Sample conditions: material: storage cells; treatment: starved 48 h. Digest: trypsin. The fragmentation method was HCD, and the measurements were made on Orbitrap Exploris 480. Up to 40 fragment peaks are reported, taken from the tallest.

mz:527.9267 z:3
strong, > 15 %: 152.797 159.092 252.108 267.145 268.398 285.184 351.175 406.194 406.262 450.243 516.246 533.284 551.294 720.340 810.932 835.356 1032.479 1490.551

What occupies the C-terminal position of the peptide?
Lysine, written K.

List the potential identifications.
1. HNVVTPVDWQSGDK, probability 99%

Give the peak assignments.
Imm-W (159.09); b2 (252.11); b5-18(2+) (267.15); b3 (351.18); y4 (406.19); b4 (450.24); y9(2+) (516.25); b5-18 (533.28); b5 (551.29); y6 (720.34); y7 (835.36)